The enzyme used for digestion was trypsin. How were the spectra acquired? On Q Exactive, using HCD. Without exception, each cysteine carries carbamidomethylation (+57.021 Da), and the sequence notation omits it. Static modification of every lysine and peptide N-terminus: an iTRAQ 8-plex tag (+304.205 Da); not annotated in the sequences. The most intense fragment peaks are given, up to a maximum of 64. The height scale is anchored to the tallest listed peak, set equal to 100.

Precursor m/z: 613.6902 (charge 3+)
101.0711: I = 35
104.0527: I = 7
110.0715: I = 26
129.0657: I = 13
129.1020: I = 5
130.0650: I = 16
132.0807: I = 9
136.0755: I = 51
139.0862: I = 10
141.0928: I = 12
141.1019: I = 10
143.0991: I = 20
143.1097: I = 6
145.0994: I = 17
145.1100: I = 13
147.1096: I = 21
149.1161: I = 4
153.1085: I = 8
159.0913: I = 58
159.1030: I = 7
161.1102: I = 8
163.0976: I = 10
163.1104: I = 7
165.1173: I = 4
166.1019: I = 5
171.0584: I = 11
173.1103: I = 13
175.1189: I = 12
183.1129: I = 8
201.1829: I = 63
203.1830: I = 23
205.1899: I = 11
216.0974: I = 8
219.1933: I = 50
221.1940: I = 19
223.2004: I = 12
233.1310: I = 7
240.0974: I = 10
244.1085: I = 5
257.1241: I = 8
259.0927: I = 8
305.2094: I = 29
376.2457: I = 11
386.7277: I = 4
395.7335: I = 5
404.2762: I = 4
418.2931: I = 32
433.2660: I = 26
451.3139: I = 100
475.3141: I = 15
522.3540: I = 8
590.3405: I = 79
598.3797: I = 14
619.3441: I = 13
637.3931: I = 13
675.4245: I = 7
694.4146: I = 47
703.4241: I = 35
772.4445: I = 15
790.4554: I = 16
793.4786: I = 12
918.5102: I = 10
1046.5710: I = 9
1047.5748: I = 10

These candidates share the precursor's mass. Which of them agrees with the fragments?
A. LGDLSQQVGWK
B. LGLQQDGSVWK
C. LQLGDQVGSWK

Option A: LGDLSQQVGWK. Per candidate, the matched b and y ions number 11 for A, 4 for B and 3 for C.

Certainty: 0.99
Assigned peaks: 451.3139 is y1 | 590.3405 is b3 | 159.0913 is imm W | 694.4146 is y3 | 101.0711 is imm Q | 703.4241 is b4 | 418.2931 is b1 | 305.2094 is intact tag | 790.4554 is b5 | 475.3141 is b2 | 772.4445 is b5-H2O | 637.3931 is y2 | 793.4786 is y4 | 918.5102 is b6 | 1047.5748 is b7 13C | 1046.5710 is b7 | 675.4245 is a4